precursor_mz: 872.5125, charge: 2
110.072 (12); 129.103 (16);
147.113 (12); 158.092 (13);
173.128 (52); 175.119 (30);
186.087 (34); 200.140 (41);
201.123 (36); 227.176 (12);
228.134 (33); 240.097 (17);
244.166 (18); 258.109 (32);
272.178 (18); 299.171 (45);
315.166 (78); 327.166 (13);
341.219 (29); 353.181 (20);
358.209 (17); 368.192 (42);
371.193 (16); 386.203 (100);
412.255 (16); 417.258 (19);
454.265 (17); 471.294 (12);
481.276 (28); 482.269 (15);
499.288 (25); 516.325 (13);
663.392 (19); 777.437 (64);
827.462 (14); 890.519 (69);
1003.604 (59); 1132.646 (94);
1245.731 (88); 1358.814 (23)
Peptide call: SINALLELINFVNKR, 0.99
Bonds covered: 12 of 14; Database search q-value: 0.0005; From protein: cysteine--tRNA ligase (H312_00755, A0A059F4F3); Protein positions: 389-403; Organism: Anncaliia algerae; Order not shown by the fragments: S1-I2, N13-K14
Marked peaks: 386.203 [b_4], 1132.646 [y_9], 1245.731 [y_10], 315.166 [b_3], 890.519 [y_7], 777.437 [y_6], 1003.604 [y_8], 173.128 [a_2], 299.171 [internal INA], 368.192 [b_4-H2O], 200.140 [internal IN-CO], 201.123 [b_2], 186.087 [internal NA], 228.134 [internal IN], 175.119 [y_1], 341.219 [internal LIN], 481.276 [b_5-H2O], 499.288 [b_5], 1358.814 [y_11], 663.392 [y_5], 417.258 [y_3], 358.209 [a_4], 412.255 [internal INAL], 516.325 [y_4], 158.092 [y_1-NH3], 227.176 [internal LL], 471.294 [a_5]

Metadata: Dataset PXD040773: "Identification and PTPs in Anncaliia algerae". Sampled organism(s): Anncaliia algerae. The sample: material: purified polar tubes from germinated spores; extract: sequential extract: 2.5% SDS, then 2.5% SDS with 100 mM DTT. The protease here was trypsin. How were the spectra acquired? On Q Exactive HF, using HCD.